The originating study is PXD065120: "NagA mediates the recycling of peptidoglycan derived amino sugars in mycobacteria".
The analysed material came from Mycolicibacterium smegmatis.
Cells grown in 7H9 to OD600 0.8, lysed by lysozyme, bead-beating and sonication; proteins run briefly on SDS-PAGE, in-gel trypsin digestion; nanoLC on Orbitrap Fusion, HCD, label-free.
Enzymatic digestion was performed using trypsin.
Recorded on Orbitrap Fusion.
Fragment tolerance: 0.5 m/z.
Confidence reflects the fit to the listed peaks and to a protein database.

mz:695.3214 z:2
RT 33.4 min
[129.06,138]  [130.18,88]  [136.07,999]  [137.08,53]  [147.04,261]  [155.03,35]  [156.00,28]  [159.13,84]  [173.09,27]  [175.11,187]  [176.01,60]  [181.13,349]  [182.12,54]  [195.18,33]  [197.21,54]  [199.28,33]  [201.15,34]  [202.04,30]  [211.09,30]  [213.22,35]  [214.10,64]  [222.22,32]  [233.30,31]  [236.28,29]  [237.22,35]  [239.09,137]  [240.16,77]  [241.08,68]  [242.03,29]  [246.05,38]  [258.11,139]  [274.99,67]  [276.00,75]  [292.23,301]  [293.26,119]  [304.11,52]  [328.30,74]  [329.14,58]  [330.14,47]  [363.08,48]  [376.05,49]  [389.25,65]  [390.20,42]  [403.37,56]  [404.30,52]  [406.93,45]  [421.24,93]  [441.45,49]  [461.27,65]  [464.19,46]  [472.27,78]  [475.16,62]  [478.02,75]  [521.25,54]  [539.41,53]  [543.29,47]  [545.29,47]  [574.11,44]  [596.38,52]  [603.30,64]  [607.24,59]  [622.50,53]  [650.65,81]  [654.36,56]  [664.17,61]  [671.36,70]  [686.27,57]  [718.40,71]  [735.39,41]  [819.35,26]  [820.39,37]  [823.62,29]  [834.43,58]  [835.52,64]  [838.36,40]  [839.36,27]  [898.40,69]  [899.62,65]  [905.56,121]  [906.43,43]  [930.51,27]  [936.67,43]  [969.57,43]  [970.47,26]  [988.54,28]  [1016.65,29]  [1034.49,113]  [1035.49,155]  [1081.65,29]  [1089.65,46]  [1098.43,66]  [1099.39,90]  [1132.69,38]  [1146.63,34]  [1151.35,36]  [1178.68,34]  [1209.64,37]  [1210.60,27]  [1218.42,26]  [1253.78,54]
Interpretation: YQEAYQAM[+15.9949]LEK
Assignment confidence: confident
Mods: oxidation on M8
Calculated monoisotopic mass: 1388.6282 Da
Precursor mass error: +0.0 ppm
Order not fixed by the main ion series: Y1-Q2, A7-M8
Interpreted peaks: y1-H2O (129.06), y1 (147.04), y2-H2O (258.11), b2-NH3 (274.99), y2 (276.00), b2 (292.23), y3 (389.25), b3 (421.24), a4 (464.19), b4-NH3 (475.16), y5 (607.24), y6 (735.39), y7 (898.40), y8 (969.57), y8+i (970.47), y9 (1098.43)